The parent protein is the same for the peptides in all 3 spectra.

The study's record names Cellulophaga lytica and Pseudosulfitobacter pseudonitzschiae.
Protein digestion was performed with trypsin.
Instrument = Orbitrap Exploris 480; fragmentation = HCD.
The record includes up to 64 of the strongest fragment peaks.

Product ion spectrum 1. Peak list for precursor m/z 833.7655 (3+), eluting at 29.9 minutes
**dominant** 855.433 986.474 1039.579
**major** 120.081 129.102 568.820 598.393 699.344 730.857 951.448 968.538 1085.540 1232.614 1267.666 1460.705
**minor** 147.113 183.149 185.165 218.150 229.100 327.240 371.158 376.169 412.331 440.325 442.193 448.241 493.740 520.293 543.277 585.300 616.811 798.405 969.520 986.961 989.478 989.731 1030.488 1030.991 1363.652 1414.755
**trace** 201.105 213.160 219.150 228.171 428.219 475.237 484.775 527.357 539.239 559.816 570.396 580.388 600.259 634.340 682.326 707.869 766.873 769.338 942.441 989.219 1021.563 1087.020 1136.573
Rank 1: KVVISAPSADAPMFVMGVNHTEAK (0.99)
Interpreted peaks:
986.474: y9
855.433: y8
1039.579: b11
129.102: y1-H2O
951.448: y18 2+
1085.540: y10
598.393: b6
1460.705: y13
120.081: immonium F
1267.666: b13
568.820: b12 2+
730.857: y13 2+
1232.614: y11
699.344: y6
968.538: b10
371.158: internal PSAD
442.193: internal PSADA
218.150: y2
440.325: b4
185.165: internal VI-CO
229.100: internal PM
376.169: internal PMF
520.293: b11 2+
493.740: y9 2+
1030.991: y20 2+ 13C
327.240: b3
798.405: y7
585.300: y5
448.241: y4
412.331: a4
986.961: y19 2+
1363.652: y12
616.811: y11 2+
1030.488: y20 2+
543.277: y10 2+
147.113: y1
201.105: internal PM-CO
570.396: a6
213.160: internal VI
484.775: b10 2+
580.388: b6-H2O
228.171: b2
707.869: b14 2+
527.357: b5
634.340: b13 2+
475.237: internal PMFV
1087.020: y21 2+
942.441: y18-H2O 2+
1021.563: b11-H2O
682.326: y12 2+
428.219: y8 2+
559.816: b12-H2O 2+

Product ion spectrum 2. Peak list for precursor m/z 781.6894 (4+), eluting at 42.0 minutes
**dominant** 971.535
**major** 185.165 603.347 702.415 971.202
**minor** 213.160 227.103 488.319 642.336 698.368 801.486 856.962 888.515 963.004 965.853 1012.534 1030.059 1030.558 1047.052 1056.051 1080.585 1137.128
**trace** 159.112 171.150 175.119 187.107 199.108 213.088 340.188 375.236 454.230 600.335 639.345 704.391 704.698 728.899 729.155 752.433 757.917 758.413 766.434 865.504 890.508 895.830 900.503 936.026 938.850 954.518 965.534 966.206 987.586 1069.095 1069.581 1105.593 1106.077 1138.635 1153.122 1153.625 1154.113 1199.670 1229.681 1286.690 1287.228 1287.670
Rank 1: VIPELNGKLTGMAFRVPTPDVSVVDLTVR (0.99)
Interpreted peaks:
971.535: y27 3+ 13C
702.415: y6
185.165: a2
971.202: y27 3+
603.347: y5
888.515: y8
488.319: y4
213.160: b2
801.486: y7
227.103: internal PE
1030.558: y19 2+ 13C
1080.585: y20 2+
1137.128: y21 2+
1030.059: y19 2+
159.112: internal VS-CO
199.108: internal PT
1153.625: b22-NH3 2+
639.345: internal PELNGK
187.107: internal VS
936.026: y17 2+
340.188: internal IPE
375.236: y3
895.830: y25 3+
900.503: y16 2+
175.119: y1
758.413: y21 3+
1069.095: b20 2+
704.391: y26 4+
987.586: y9
1153.122: b22-H2O 2+
213.088: internal PD
1286.690: y24 2+
938.850: y26 3+
1229.681: y23 2+
454.230: internal PELN
1199.670: y11
954.518: b18-NH3 2+
600.335: y11 2+

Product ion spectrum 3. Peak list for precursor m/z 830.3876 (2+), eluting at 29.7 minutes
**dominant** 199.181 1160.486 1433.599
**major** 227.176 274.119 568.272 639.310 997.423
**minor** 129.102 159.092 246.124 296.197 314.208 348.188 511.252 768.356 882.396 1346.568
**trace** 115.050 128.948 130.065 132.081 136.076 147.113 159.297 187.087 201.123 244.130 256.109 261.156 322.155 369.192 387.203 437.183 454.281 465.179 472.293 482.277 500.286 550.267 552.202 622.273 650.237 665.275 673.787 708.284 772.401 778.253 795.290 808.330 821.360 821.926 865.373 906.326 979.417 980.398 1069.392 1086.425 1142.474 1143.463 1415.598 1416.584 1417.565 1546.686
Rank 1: IISWYDNEAGYSNK (0.99)
Interpreted peaks:
199.181: a2
1160.486: y10
1433.599: y12
997.423: y9
227.176: b2
639.310: y6
274.119: internal SW
568.272: y5
882.396: y8
246.124: internal SW-CO
1346.568: y11
348.188: y3
159.092: immonium W
314.208: b3
768.356: y7
129.102: y1-H2O
511.252: y4
296.197: b3-H2O
482.277: b4-H2O
1416.584: y12-NH3
136.076: immonium Y
261.156: y2
472.293: a4
437.183: internal SWY
1415.598: y12-H2O
1143.463: y10-NH3
201.123: internal IS
665.275: y11-NH3 2+
1142.474: y10-H2O
147.113: y1
550.267: y5-H2O
369.192: internal ISW-H2O
980.398: y9-NH3
673.787: y11 2+
1546.686: y13
865.373: y8-NH3
979.417: y9-H2O
387.203: internal ISW
500.286: b4
256.109: internal SW-H2O
465.179: internal WYD
244.130: y2-NH3

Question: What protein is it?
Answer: Glyceraldehyde-3-phosphate dehydrogenase (Celly_2598, F0R9S0, Cellulophaga lytica).

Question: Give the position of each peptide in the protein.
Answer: KVVISAPSADAPMFVMGVNHTEAK (117-140), VIPELNGKLTGMAFRVPTPDVSVVDLTVR (219-247), IISWYDNEAGYSNK (309-322).

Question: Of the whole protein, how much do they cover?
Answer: Covered residues: 67/333 (20%).